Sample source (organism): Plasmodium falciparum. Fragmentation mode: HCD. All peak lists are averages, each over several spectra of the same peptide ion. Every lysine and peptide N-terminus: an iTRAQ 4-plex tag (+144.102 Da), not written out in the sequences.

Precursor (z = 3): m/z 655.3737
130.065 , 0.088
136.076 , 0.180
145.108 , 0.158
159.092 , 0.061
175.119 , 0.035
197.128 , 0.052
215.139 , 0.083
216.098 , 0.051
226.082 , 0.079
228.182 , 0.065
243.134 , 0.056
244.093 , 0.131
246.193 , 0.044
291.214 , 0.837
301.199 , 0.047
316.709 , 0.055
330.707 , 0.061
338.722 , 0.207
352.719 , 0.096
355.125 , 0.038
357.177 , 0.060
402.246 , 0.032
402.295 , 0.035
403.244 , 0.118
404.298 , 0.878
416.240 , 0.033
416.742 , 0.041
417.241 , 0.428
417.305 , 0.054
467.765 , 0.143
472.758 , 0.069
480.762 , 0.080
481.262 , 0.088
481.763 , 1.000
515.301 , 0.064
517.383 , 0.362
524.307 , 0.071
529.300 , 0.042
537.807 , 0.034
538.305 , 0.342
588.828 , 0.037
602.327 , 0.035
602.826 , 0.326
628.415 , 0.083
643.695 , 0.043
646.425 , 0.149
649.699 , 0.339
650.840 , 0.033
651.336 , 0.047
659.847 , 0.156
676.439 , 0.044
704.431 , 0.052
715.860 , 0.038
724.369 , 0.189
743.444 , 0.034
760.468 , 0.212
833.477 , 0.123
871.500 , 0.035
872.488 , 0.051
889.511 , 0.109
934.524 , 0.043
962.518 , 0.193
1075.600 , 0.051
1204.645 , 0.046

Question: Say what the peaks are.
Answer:
291.21 → y_1
404.30 → y_2
517.38 → y_3
646.43 → y_4
760.47 → y_5
889.51 → y_6
417.31 → b_1
704.43 → b_3
352.72 → b_3^2+
833.48 → b_4
417.24 → b_4^2+
962.52 → b_5
481.76 → b_5^2+
1075.60 → b_6
538.31 → b_6^2+
1204.65 → b_7
602.83 → b_7^2+
659.85 → b_8^2+
724.37 → b_9^2+
628.42 → y_4-H2O
743.44 → y_5-NH3
871.50 → y_6-H2O
872.49 → y_6-NH3
472.76 → b_5-H2O^2+
529.30 → b_6-H2O^2+
650.84 → b_8-H2O^2+
651.34 → b_8-NH3^2+
715.86 → b_9-NH3^2+
676.44 → a_3
934.52 → a_5
649.70 → parent-NH3^3+
215.14 → int EL-CO
216.10 → int EN-CO
226.08 → int EN-H2O
243.13 → int EL
244.09 → int EN
357.18 → int LEN
159.09 → imm. W
145.11 → tag ion

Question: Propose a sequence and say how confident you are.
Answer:
1) KTWEELENEILK (near certain)

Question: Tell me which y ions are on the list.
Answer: y1, y2, y3, y4, y5 and y6.

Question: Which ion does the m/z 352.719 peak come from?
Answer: It is b_3^2+ at m/z 352.719: the first 3 residues (KTW), charge 2+.

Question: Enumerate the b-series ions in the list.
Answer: b1, b3, b4, b5, b6, b7, b8 and b9.